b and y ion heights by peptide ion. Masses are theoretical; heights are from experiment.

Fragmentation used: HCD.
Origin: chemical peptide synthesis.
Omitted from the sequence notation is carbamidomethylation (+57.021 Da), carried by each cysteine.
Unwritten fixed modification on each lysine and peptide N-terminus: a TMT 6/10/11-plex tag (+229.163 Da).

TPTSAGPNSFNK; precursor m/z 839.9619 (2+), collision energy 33
331.218 <999>[b1+] 1348.706 <490>[y11+] 674.857 <310>[y11++] 992.536 <300>[y7+] 687.387 <200>[b5+] 935.515 <190>[y6+] 376.276 <180>[y1+] 490.319 <160>[y2+] 724.419 <140>[y4+] 616.350 <120>[b4+]
744.409 <120>[b6+] 1063.573 <120>[y8+] 637.387 <110>[y3+] 529.318 <90>[b3+] 1150.605 <80>[y9+] 1303.648 <50>[b11+] 955.505 <40>[b8+] 1189.605 <40>[b10+] 1251.653 <40>[y10+] 468.261 <30>[y6++]
575.806 <30>[y9++] 1042.537 <30>[b9+] 838.462 <20>[y5+] 496.772 <10>[y7++]

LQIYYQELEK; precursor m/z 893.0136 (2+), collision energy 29
343.254 <999>[b1+] 376.276 <999>[y1+] 471.313 <999>[b2+] 584.397 <999>[b3+] 747.460 <999>[b4+] 1038.582 <999>[b6+] 1201.630 <999>[y7+] 618.402 <666>[y3+] 875.504 <666>[y5+] 1314.714 <666>[y8+]
1409.751 <666>[b9+] 1442.773 <666>[y9+] 505.318 <333>[y2+] 910.524 <333>[b5+] 1167.625 <333>[b7+]

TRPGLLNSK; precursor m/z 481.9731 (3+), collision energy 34
577.351 <999>[y3+] 463.308 <719>[y2+] 376.276 <380>[y1+] 690.435 <290>[y4+] 491.306 <260>[b7++] 244.163 <210>[b2++] 434.284 <170>[b6++] 377.742 <150>[b5++] 479.300 <120>[y7++] 487.319 <100>[b2+]
534.822 <100>[b8++] 957.593 <80>[y7+] 289.179 <60>[y3++] 331.218 <60>[b1+] 557.351 <60>[y8++] 321.200 <50>[b4++] 754.477 <50>[b5+] 803.519 <50>[y5+] 867.561 <40>[b6+] 232.158 <30>[y2++]
345.721 <30>[y4++] 981.604 <30>[b7+]

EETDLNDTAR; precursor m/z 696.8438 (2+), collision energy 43
704.330 <999>[b4+] 347.204 <919>[y3+] 175.119 <709>[y1+] 689.358 <509>[y6+] 359.213 <280>[b1+] 488.255 <250>[b2+] 817.414 <220>[b5+] 1046.484 <200>[b7+] 246.156 <150>[y2+] 589.303 <140>[b3+]
905.432 <90>[y8+] 931.457 <80>[b6+] 1034.475 <80>[y9+] 462.231 <70>[y4+] 576.274 <60>[y5+] 804.385 <50>[y7+]

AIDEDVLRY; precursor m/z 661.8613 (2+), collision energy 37
773.388 <999>[b5+] 550.335 <431>[y4+] 872.456 <318>[b6+] 529.318 <307>[b3+] 794.404 <284>[y6+] 301.207 <182>[b1+] 658.361 <114>[b4+] 985.540 <102>[b7+] 414.291 <91>[b2+] 571.324 <91>[b8++]
665.362 <91>[y5+] 909.431 <91>[y7+] 1022.515 <91>[y8+] 338.182 <45>[y2+] 182.081 <23>[y1+] 451.266 <23>[y3+]

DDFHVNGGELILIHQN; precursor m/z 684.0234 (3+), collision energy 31
372.679 <999>[b4++] 657.320 <849>[b10++] 713.862 <619>[b11++] 600.778 <559>[b9++] 398.178 <539>[y3+] 607.292 <500>[b3+] 460.224 <370>[b2+] 770.404 <350>[b12++] 479.235 <300>[b6++] 744.351 <300>[b4+]
422.214 <260>[b5++] 261.119 <160>[y2+] 624.346 <160>[y5+] 511.262 <130>[y4+] 536.256 <130>[b8++] 507.746 <120>[b7++] 737.430 <90>[y6+] 1207.643 <80>[y11+] 850.515 <70>[y7+] 1093.600 <60>[y10+]
826.946 <50>[b13++] 843.420 <50>[b5+] 133.061 <40>[y1+] 345.197 <40>[b1+] 795.923 <40>[y14++] 895.475 <30>[b14++]

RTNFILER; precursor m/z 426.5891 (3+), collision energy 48
175.119 <999>[y1+] 417.246 <360>[y3+] 301.185 <190>[b3++] 304.162 <150>[y2+] 374.719 <90>[b4++] 530.330 <90>[y4+] 193.639 <50>[b1++] 601.362 <50>[b3+] 677.398 <40>[y5+] 748.430 <30>[b4+]
244.163 <20>[b2++] 386.271 <20>[b1+] 431.261 <20>[b5++] 487.319 <20>[b2+] 339.203 <10>[y5++] 791.441 <10>[y6+] 892.489 <10>[y7+]

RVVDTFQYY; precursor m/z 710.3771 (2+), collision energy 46
350.221 <999>[b4++] 699.435 <430>[b4+] 386.271 <210>[b1+] 182.081 <130>[y1+] 400.745 <80>[b5++] 584.408 <80>[b3+] 800.483 <60>[b5+] 485.340 <50>[b2+] 947.551 <40>[b6+] 345.145 <30>[y2+]
474.279 <20>[b6++] 538.309 <10>[b7++]

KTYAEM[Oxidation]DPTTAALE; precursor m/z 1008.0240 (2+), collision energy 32
657.344 <999>[b7++] 877.955 <300>[b12++] 842.437 <290>[b11++] 756.394 <210>[b9++] 806.918 <210>[b10++] 1313.681 <110>[b7+] 261.145 <70>[y2+] 587.428 <70>[b1+] 1051.619 <70>[b5+] 702.367 <60>[y7+]
705.871 <60>[b8++] 922.576 <50>[b4+] 934.497 <40>[b13++] 688.476 <30>[b2+] 851.539 <30>[b3+] 148.060 <20>[y1+] 1198.654 <20>[b6+]

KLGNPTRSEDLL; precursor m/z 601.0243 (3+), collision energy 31
436.292 <999>[b4++] 778.943 <500>[b10++] 379.270 <375>[b3++] 132.102 <312>[y1+] 350.760 <312>[b2++] 835.486 <312>[b11++] 930.489 <312>[y8+] 294.218 <250>[b1++] 245.186 <125>[y2+] 535.342 <125>[b6++]
1044.532 <125>[y9+] 1101.553 <125>[y10+] 465.748 <62>[y8++] 721.430 <62>[b9++]